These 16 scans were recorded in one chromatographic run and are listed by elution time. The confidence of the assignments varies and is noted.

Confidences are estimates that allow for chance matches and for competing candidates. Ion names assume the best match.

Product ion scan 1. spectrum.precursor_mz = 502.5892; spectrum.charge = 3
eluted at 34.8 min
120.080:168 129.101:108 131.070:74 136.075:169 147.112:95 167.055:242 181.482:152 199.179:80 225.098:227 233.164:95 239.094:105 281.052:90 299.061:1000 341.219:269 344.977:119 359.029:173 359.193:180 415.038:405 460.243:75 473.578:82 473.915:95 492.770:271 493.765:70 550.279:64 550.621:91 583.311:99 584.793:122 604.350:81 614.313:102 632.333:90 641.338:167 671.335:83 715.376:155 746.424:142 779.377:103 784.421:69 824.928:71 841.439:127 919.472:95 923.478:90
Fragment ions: y1-18 at 129.101, y1 at 147.112, b2 at 225.098, y3 at 359.193, b9^2 at 460.243, y13^3 at 473.578, y13^3 13C at 473.915, y11^2 at 584.793, y12-18^2 at 632.333, y12^2 at 641.338, b13-18^2 at 671.335, b9 at 919.472
Plausible peptides:
#1 SHLGRPDGVPMPDK [leaning]

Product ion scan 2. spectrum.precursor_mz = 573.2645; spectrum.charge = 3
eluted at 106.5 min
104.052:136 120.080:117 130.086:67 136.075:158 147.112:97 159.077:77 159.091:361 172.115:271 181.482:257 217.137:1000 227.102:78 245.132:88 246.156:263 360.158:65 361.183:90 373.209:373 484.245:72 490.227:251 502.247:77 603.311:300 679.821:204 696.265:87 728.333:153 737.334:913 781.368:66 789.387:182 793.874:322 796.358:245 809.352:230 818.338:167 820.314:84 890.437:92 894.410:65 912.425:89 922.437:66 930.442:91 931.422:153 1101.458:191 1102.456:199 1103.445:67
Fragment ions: imm M at 104.052, y1-17 at 130.086, imm Y at 136.075, y1 at 147.112, a2 at 217.137, int. EP at 227.102, b2 at 245.132, b3 at 360.158, y3 at 373.209, y4-18 at 484.245, y4 at 502.247, y12^2 at 679.821, b7 at 696.265, y13-18^2 at 728.333, y13^2 at 737.334, y14^2 at 793.874, y6 at 796.358, b8 at 809.352, b9 at 922.437
Plausible peptides:
#1 MIDAGDALIYMEPEK, carrying a sodium ion in place of a proton (+21.982 Da) at an undetermined site [fairly confident]

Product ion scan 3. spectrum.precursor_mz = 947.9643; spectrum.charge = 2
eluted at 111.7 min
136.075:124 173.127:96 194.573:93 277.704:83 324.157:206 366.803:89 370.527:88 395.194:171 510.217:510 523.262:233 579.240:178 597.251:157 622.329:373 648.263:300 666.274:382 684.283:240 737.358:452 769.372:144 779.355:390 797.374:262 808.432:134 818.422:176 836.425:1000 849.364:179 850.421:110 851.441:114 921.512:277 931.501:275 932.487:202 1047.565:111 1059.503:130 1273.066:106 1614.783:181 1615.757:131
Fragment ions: int. PPE at 324.157, int. PPEA at 395.194, int. PPEAD at 510.217, b5 at 523.262, int. PPEADS at 597.251, b6 at 622.329, b7 at 737.358, a8 at 808.432, b8-18 at 818.422, b8 at 836.425, y8 at 849.364, b9-18 at 931.501, b9-17 at 932.487, y10 at 1059.503, b16-18 at 1614.783, b16-17 at 1615.757
Plausible peptides:
#1 HSNALVDVLPPEADSSIM [fairly confident]

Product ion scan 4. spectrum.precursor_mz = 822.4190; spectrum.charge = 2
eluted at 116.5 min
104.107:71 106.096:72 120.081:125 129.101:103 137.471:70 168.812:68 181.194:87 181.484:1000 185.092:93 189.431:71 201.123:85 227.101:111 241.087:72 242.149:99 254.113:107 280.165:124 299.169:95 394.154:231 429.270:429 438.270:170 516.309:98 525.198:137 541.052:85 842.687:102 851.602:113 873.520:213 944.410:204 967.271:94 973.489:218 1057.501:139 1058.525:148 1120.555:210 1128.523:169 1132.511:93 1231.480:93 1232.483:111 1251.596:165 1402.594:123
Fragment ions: y4 at 429.270, y5 at 516.309, b8 at 944.410, b9 at 1057.501, b10 at 1128.523
Plausible peptides:
#1 EAVQC(cam)VQELASPSLL [fairly confident]

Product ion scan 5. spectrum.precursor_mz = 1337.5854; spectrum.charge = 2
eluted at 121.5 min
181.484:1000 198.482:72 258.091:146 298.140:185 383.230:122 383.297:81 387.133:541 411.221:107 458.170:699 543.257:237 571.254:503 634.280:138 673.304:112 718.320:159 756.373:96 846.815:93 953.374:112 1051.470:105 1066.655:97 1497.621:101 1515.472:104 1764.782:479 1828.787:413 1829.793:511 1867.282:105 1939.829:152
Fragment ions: b2 at 258.091, int. PEA at 298.140, b3 at 387.133, int. PEAL at 411.221, b4 at 458.170, a5 at 543.257, b5 at 571.254, y5 at 634.280, b6 at 718.320, y9 at 1051.470, y13 at 1497.621, y16-64 at 1764.782, y16 at 1828.787, y16 13C at 1829.793, y17-17 at 1939.829
Plausible peptides:
#1 C(cam)PEALFQPSFLGM(ox)ESC(cam)GIHETTF [fairly confident]

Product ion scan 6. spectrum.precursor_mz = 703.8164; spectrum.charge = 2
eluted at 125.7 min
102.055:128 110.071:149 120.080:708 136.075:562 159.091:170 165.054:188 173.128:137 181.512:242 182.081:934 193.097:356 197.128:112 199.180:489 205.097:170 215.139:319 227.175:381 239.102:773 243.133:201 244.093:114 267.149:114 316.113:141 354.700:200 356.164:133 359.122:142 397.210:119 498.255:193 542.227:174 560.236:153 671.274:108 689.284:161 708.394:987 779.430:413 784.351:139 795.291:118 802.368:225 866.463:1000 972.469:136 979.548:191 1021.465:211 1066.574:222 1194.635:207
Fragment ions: imm E at 102.055, imm F at 120.080, imm Y at 136.075, imm W at 159.091, y1 at 182.081, a2 at 199.180, b2 at 227.175, y2 at 239.102, int. DNE at 359.122, b8 at 1021.465
Plausible peptides:
#1 LISWYDNEFGY [leaning]

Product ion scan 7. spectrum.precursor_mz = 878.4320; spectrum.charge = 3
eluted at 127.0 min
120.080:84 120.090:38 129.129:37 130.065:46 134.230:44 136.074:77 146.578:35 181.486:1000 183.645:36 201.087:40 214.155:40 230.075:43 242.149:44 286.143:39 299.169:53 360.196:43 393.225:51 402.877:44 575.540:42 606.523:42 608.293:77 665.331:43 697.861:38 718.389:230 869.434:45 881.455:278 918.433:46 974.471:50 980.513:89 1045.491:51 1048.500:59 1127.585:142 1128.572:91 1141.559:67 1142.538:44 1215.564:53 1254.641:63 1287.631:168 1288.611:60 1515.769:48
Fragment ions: imm F at 120.080, imm Y at 136.074, y3 at 393.225, y6 at 718.389, y7 at 881.455, b12 at 974.471, y8 at 980.513, b13 at 1045.491, y9 at 1127.585, b15-18 at 1215.564, y10 at 1287.631
Plausible peptides:
#1 FAGNLASGGAAGATSLC(cam)FVYPLDFAR [fairly confident]

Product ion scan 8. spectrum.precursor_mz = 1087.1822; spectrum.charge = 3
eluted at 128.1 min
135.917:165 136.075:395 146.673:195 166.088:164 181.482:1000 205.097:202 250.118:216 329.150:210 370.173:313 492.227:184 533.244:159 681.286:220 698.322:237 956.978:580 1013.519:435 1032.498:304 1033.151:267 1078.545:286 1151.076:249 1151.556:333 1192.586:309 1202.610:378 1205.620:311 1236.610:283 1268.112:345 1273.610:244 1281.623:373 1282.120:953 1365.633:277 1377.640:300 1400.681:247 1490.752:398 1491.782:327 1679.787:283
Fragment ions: imm Y at 136.075, y1 at 166.088, y2 at 329.150, int. PSAN at 370.173, y6-17 at 681.286, y6 at 698.322, b18^2 at 956.978, b19^2 at 1013.519, b20-17^2 at 1078.545, b21^2 at 1151.076, b22-18^2 at 1192.586, b23^2 at 1281.623, b23^2 13C at 1282.120, b26-17^2 at 1400.681, b14 at 1490.752
Plausible peptides:
#1 RPYGVGLLIAGYDDMGPHIFQTC(cam)PSANYF [fairly confident]

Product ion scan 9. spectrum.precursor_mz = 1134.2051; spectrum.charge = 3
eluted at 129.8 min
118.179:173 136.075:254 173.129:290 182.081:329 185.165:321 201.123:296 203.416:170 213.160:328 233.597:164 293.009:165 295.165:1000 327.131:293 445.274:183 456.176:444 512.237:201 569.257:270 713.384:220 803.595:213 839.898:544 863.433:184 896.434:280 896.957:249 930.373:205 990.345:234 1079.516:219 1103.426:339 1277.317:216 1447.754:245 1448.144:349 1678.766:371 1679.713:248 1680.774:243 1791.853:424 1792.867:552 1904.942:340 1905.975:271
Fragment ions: imm Y at 136.075, a2 at 173.129, y1 at 182.081, b2 at 201.123, y2 at 295.165, int. DNP at 327.131, b5-18 at 512.237, int. PDNEI at 569.257, b15^2 at 839.898, b16^2 at 896.434, b15 at 1678.766, b16 at 1791.853, b16 13C at 1792.867, b17 at 1904.942
Plausible peptides:
#1 SLAEEYGLDTINKDEIISSMDNPDNEIVLY [tentative]

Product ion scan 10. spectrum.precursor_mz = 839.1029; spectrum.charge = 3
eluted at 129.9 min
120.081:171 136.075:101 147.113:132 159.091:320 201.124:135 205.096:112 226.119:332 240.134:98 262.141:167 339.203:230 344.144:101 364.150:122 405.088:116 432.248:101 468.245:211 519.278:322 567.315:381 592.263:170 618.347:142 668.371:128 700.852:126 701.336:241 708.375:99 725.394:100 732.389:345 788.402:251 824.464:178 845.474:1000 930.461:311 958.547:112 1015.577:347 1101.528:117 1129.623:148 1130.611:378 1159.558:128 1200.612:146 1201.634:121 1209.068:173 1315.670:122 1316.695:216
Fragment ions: imm F at 120.081, y1 at 147.113, int. VT at 201.124, int. PQ at 226.119, y2 at 262.141, int. PQI at 339.203, int. DID at 344.144, int. TFD at 364.150, y4 at 432.248, int. PQIE at 468.245, y5 at 519.278, int. PQIEV at 567.315, y6 at 618.347, y7 at 732.389, b8 at 824.464, y8 at 845.474, y9 at 958.547, y10 at 1015.577, y11 at 1130.611, y12 at 1201.634, y13 at 1316.695
Plausible peptides:
#1 GVPQIEVTFDIDAN(deam)GILNVSAVDK [leaning]

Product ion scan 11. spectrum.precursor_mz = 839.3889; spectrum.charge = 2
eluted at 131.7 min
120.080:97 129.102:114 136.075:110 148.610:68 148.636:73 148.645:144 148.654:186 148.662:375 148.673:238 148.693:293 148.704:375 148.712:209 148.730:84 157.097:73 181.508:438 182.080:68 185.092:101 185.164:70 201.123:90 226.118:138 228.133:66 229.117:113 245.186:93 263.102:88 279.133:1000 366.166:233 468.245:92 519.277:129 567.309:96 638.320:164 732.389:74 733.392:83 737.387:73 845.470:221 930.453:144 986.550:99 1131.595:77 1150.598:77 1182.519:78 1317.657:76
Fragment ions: imm F at 120.080, imm Y at 136.075, y1 at 182.080, a2 at 185.164, y2 at 279.133, y3 at 366.166, b5 at 638.320, b6 at 737.387
Plausible peptides:
#1 VLYDFVMDDTISPY [fairly confident]

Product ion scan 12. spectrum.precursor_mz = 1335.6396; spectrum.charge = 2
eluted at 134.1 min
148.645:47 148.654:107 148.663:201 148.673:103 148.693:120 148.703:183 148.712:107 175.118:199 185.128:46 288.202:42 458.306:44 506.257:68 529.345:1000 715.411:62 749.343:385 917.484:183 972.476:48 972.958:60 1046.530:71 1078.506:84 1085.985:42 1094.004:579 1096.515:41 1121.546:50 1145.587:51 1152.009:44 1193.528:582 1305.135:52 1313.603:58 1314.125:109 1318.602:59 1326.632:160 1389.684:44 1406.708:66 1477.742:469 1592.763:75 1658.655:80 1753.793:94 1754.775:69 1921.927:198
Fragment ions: y1 at 175.118, b2 at 185.128, y2 at 288.202, y4 at 458.306, b5 at 506.257, y5 at 529.345, y7 at 715.411, b8 at 749.343, y9 at 917.484, y10 at 1046.530, b11 at 1078.506, y11 at 1145.587, b12 at 1193.528, precursor-18^2 at 1326.632, y13-17 at 1389.684, y13 at 1406.708, y14 at 1477.742, y15 at 1592.763, b17 at 1753.793, y18 at 1921.927
Plausible peptides:
#1 LALADAGDTVEDANFVEAMADAGILR, carrying a sodium ion in place of a proton (+21.982 Da) at an undetermined site [fairly confident]

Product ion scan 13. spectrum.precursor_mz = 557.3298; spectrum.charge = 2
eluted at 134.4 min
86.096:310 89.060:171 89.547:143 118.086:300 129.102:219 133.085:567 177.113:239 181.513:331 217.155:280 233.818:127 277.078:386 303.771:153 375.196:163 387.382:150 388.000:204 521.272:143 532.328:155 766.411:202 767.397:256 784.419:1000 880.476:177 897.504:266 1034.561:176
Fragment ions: imm L/I at 86.096, y1 at 118.086, y2 at 217.155, b8-18 at 766.411, b8-17 at 767.397, b8 at 784.419, b9-17 at 880.476, b9 at 897.504
Plausible peptides:
#1 LGANSLLDLVV [leaning]

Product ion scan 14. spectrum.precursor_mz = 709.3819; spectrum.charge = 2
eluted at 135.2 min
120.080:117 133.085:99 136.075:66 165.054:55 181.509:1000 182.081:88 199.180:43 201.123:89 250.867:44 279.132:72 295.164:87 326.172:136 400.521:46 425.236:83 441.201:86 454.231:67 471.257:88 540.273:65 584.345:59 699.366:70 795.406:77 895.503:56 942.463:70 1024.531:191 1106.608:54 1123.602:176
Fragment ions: imm Y at 136.075, y1 at 182.081, b2 at 201.123, y2 at 295.164, int. IDP at 326.172, int. VIDP at 425.236, int. DPLD at 441.201, b5-17 at 454.231, b5 at 471.257, b6 at 584.345, b7 at 699.366, b10 at 1024.531, b11 at 1123.602
Plausible peptides:
#1 SLGNVIDPLDVIY [confident]

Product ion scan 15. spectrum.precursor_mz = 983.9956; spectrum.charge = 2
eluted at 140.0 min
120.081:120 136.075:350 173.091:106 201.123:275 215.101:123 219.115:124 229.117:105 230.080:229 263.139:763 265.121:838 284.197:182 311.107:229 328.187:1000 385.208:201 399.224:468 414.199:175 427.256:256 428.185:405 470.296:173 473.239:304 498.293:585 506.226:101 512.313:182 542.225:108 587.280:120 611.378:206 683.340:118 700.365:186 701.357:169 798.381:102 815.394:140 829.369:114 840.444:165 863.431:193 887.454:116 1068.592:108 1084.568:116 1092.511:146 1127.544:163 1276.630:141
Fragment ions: imm F at 120.081, imm Y at 136.075, y2-64 at 201.123, b2 at 215.101, int. DI at 229.117, y2 at 265.121, int. IVA at 284.197, int. YM(ox) at 311.107, b3 at 328.187, int. DIVA at 399.224, int. AIND at 414.199, b4 at 427.256, y3 at 428.185, a5 at 470.296, int. DPFI at 473.239, b5 at 498.293, int. DLNY at 506.226, y4 at 542.225, b6 at 611.378, int. PFIDLN at 700.365, b8 at 840.444, b10 at 1084.568, y9 at 1127.544
Plausible peptides:
#1 VDIVAINDPFIDLNYM(ox)V [confident]

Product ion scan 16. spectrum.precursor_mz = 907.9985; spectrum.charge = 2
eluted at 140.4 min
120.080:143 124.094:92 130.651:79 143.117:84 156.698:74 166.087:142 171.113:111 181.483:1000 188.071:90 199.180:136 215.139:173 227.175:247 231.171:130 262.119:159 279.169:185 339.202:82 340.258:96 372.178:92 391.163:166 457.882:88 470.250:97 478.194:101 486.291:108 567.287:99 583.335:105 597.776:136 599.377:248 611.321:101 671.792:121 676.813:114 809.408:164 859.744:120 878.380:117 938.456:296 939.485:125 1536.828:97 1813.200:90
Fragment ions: imm F at 120.080, y1 at 166.087, a2 at 199.180, b2 at 227.175, y2 at 279.169, int. PLQ at 339.202, b3 at 340.258, int. LEE at 372.178, int. PLQNN at 567.287, b6 at 599.377, b14 at 1536.828
Plausible peptides:
#1 LLLTGTPLQNNLEELF [fairly confident]

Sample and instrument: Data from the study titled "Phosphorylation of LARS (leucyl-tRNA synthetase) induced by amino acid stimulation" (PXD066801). The analysed material came from Homo sapiens. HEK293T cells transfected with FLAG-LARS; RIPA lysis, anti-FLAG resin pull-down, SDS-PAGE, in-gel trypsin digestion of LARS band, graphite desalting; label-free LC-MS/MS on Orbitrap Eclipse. Sample details: strain: HEK293T; material: cells; genotype: overexpression of FLAG-tagged LARS; extract: anti-FLAG affinity purification, in-gel digest of LARS band. The enzyme used for digestion was trypsin. The instrument used was Orbitrap Eclipse.